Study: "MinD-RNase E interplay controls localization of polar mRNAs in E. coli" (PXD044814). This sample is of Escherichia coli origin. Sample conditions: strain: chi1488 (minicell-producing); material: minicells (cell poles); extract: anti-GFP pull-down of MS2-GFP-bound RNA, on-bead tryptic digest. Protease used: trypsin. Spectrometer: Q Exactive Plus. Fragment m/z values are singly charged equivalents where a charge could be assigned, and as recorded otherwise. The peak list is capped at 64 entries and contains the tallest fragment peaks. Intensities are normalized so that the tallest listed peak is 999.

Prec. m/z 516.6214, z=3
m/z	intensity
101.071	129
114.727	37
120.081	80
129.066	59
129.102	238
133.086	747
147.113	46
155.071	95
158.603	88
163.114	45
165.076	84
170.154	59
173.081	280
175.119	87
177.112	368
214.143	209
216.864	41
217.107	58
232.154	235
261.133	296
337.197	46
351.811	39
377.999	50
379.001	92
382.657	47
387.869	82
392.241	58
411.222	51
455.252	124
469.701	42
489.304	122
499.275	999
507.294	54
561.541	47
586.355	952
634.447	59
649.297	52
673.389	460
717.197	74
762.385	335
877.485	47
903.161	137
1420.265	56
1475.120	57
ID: M(ox)FKPELLSPAGTLK [90%]
PTMs: oxidation on M1 | Formula: C71H118N16O20S | Backbone bonds with an ion: 6 of 13 | Source protein: tRNA hydroxylation protein P (trhP, P76403) | Order not shown by the fragments: M1-E5, A10-L13
Ions assigned:
120.081: immonium F
129.102: y1-H2O
147.113: y1
337.197: y7++
489.304: y5
586.355: y6
649.297: b5
673.389: y7
762.385: b6